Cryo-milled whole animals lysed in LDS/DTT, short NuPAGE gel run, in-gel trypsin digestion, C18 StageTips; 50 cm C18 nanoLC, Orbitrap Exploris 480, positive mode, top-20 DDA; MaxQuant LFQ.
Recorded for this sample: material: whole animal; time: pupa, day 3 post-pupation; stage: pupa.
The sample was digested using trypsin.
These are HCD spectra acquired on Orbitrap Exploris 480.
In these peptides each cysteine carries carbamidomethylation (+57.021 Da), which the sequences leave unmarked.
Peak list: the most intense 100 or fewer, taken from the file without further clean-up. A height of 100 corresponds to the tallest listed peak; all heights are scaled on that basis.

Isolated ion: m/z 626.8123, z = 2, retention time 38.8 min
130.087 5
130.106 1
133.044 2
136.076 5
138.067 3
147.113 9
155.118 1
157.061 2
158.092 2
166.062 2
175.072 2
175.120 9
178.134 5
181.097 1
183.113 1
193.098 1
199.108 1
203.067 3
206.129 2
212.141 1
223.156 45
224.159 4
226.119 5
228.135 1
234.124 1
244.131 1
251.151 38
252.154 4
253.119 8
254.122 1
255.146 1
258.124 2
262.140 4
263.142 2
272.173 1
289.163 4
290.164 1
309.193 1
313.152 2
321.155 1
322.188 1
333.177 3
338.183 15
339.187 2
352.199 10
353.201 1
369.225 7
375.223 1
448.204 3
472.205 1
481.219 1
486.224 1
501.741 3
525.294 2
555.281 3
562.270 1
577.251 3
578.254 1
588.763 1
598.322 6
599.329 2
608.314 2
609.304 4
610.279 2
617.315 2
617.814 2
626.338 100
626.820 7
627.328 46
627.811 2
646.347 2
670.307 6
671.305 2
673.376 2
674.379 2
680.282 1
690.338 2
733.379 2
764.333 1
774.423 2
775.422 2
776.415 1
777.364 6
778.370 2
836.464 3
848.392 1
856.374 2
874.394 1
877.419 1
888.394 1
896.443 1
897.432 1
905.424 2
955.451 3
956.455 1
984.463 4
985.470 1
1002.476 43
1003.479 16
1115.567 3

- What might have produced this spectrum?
  1. HLPQSLEDGEK, 0.99

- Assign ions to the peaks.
  130.087 y1-NH3
147.113 y1
223.156 a2
224.159 a2 iso1
226.119 int PQ
251.151 b2
252.154 b2 iso1
313.152 int PQS
333.177 y3
448.204 y4
501.741 y9²⁺
555.281 int PQSLE
577.251 y5
578.254 y5 iso1
670.307 int PQSLED
671.305 int PQSLED iso1
690.338 y6
777.364 y7
778.370 y7 iso1
888.394 y8-NH3
905.424 y8
984.463 y9-H2O
985.470 y9-H2O iso1
1002.476 y9
1003.479 y9 iso1
1115.567 y10

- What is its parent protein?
  Major facilitator superfamily (MFS) profile domain-containing protein (A0A8R2GF67), residues 503 to 513 (shared; other genes: 1).

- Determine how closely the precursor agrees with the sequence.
  Since the calculated m/z is 626.8120, the error works out to +0.4 ppm.